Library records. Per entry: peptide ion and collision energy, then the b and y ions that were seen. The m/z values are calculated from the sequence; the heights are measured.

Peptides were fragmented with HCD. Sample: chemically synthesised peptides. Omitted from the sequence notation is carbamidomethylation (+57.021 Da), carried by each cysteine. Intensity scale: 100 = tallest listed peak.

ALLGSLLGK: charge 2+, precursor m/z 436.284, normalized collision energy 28
147.1128 3 [y1]
185.1284 40 [b2]
204.1343 10 [y2]
298.2125 3 [b3]
317.2183 10 [y3]
344.2236 7 [y7(2+)]
355.2340 1 [b4]
400.7657 2 [y8(2+)]
430.3024 3 [y4]
517.3344 8 [y5]
574.3559 63 [y6]
687.4399 100 [y7]
800.5240 3 [y8]

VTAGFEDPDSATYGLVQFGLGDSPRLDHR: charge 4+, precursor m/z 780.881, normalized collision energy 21
175.1190 2 [y1]
201.1234 8 [b2]
272.1605 1 [b3]
294.1631 1 [y7(3+)]
312.1779 28 [y2]
329.1819 3 [b4]
397.2250 2 [y6(2+)]
440.7410 6 [y7(2+)]
476.2504 6 [b5]
498.2545 4 [y8(2+)]
499.9234 6 [y13(3+)]
526.7653 14 [y9(2+)]
532.9462 9 [y14(3+)]
570.6409 4 [y15(3+)]
583.3073 9 [y10(2+)]
589.6481 5 [y16(3+)]
605.2930 8 [b6]
611.8180 57 [y11(2+)]
644.0025 13 [y17(3+)]
677.6851 6 [y18(3+)]
685.3522 56 [y12(2+)]
701.3641 1 [y19(3+)]
720.3199 14 [b7]
730.3748 2 [y20(3+)]
749.3815 100 [y13(2+)]
798.9157 69 [y14(2+)]
801.0680 6 [y22(3+)]
839.4103 3 [y23(3+)]
855.4577 18 [y15(2+)]
880.4748 3 [y7]
882.4245 3 [y24(3+)]
883.9684 64 [y16(2+)]
931.4473 2 [y25(3+)]
932.3996 3 [b9]
950.4545 11 [y26(3+)]
965.5001 22 [y17(2+)]
974.1335 6 [y27(3+)]
1016.0240 10 [y18(2+)]
1019.4316 4 [b10]
1051.5425 1 [y19(2+)]
1090.4688 9 [b11]
1095.0586 1 [y20(2+)]
1191.5165 9 [b12]
1201.0984 2 [y22(2+)]
1354.5797 3 [b13]
1411.6012 12 [b14]
1524.6853 7 [b15]
1623.7537 3 [b16]

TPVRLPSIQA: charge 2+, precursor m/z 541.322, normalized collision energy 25
199.1077 5 [b2]
218.1135 32 [y2]
298.1761 3 [b3]
331.1976 4 [y3]
332.7107 1 [b6(2+)]
376.2267 5 [b7(2+)]
418.2296 1 [y4]
432.7687 15 [b8(2+)]
442.2716 1 [y8(2+)]
454.2773 6 [b4]
490.7980 11 [y9(2+)]
496.7980 100 [b9(2+)]
515.2824 11 [y5]
567.3613 18 [b5]
628.3665 3 [y6]
664.4141 2 [b6]
751.4461 21 [b7]
784.4676 5 [y7]
864.5302 83 [b8]
883.5359 6 [y8]
980.5887 1 [y9]
992.5887 1 [b9]

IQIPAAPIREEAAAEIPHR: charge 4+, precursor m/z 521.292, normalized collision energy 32
156.5926 1 [y2(2+)]
175.1190 10 [y1]
205.1190 12 [y3(2+)]
242.1499 100 [b2]
261.6610 3 [y4(2+)]
312.1779 4 [y2]
326.1823 1 [y5(2+)]
355.2340 13 [b3]
361.7008 3 [y6(2+)]
397.2194 1 [y7(2+)]
409.2306 62 [y3]
432.7379 7 [y8(2+)]
452.2867 1 [b4]
496.9354 1 [y13(3+)]
520.6145 1 [y14(3+)]
522.3147 12 [y4]
523.3239 4 [b5]
544.2935 1 [y15(3+)]
576.6444 79 [y16(3+)]
594.3610 1 [b6]
609.8457 1 [b11(2+)]
614.3391 4 [y17(3+)]
639.8311 1 [y11(2+)]
645.3643 1 [b12(2+)]
651.3573 11 [y5]
680.8828 1 [b13(2+)]
696.3731 4 [y12(2+)]
716.4014 1 [b14(2+)]
722.3944 9 [y6]
744.8995 66 [y13(2+)]
780.4181 59 [y14(2+)]
780.9227 47 [b15(2+)]
793.4315 4 [y7]
815.9366 61 [y15(2+)]
864.4630 32 [y16(2+)]
864.4686 32 [y8]
993.5112 1 [y9]
1122.5538 1 [y10]

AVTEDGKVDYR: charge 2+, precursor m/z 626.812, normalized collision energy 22
171.1128 6 [b2]
175.1190 3 [y1]
272.1605 3 [b3]
338.1823 100 [y2]
401.2031 1 [b4]
426.7141 1 [y7(2+)]
453.2092 3 [y3]
491.2354 4 [y8(2+)]
516.2300 4 [b5]
541.7593 41 [y9(2+)]
552.2776 5 [y4]
591.2935 4 [y10(2+)]
680.3726 1 [y5]
701.3464 3 [b7]
737.3940 8 [y6]
800.4149 3 [b8]
852.4210 7 [y7]
915.4418 72 [b9]
981.4636 4 [y8]
1078.5051 1 [b10]
1082.5112 12 [y9]

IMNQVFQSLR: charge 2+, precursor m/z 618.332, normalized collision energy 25
175.1190 9 [y1]
245.1318 33 [b2]
288.2030 5 [y2]
325.6847 1 [y5(2+)]
359.1747 13 [b3]
375.2350 21 [y3]
439.2481 3 [y7(2+)]
487.2333 16 [b4]
496.2696 27 [y8(2+)]
503.2936 22 [y4]
561.7899 17 [y9(2+)]
586.3018 15 [b5]
650.3621 100 [y5]
733.3702 2 [b6]
749.4304 56 [y6]
861.4287 2 [b7]
877.4890 26 [y7]
948.4608 1 [b8]
991.5320 81 [y8]
1061.5448 1 [b9]
1122.5724 12 [y9]

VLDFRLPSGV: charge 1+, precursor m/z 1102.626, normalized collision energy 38
213.1598 8 [b2]
328.1867 26 [b3]
359.1925 34 [y4]
472.2766 10 [y5]
628.3777 6 [y6]
631.3562 40 [b5]
775.4461 100 [y7]
1003.5571 33 [y9]

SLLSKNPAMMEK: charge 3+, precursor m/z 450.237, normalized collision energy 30
147.1128 38 [y1]
201.1234 66 [b2]
276.1554 20 [y2]
314.2074 2 [b3]
353.6667 14 [y6(2+)]
370.7187 2 [b7(2+)]
401.2395 1 [b4]
407.1959 24 [y3]
474.7357 26 [y8(2+)]
518.2517 32 [y9(2+)]
538.2364 47 [y4]
574.7938 41 [y10(2+)]
609.2735 14 [y5]
631.3358 2 [y11(2+)]
643.3774 31 [b6]
706.3262 100 [y6]
820.3692 52 [y7]
948.4641 9 [y8]
1035.4962 9 [y9]

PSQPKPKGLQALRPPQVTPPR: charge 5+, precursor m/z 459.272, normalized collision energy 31
175.1190 41 [y1]
185.0921 10 [b2]
272.1717 15 [y2]
313.1506 19 [b3]
369.2245 100 [y3]
378.2206 7 [b11(3+)]
467.9490 11 [b13(3+)]
470.2722 44 [y4]
500.2999 7 [b14(3+)]
524.3065 10 [y9(2+)]
531.3087 11 [b10(2+)]
569.3406 18 [y5]
575.3370 60 [b16(3+)]
580.8486 22 [y10(2+)]
585.6844 16 [y16(3+)]
616.3671 45 [y11(2+)]
660.7337 8 [y18(3+)]
680.3964 9 [y12(2+)]
862.5020 15 [b16(2+)]

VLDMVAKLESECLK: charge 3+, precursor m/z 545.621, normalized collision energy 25
147.1128 3 [y1]
213.1598 17 [b2]
260.1969 2 [y2]
328.1867 6 [b3]
379.2175 1 [b7(2+)]
420.2275 1 [y3]
439.7180 1 [y7(2+)]
459.2272 1 [b4]
503.7655 2 [y8(2+)]
539.2841 7 [y9(2+)]
549.2701 1 [y4]
558.2956 1 [b5]
588.8183 10 [y10(2+)]
629.3327 1 [b6]
636.3021 3 [y5]
654.3385 13 [y11(2+)]
711.8520 100 [y12(2+)]
744.8755 1 [b13(2+)]
757.4277 1 [b7]
765.3447 4 [y6]
768.3940 28 [y13(2+)]
878.4288 5 [y7]
1006.5237 2 [y8]
1077.5609 3 [y9]
1176.6293 1 [y10]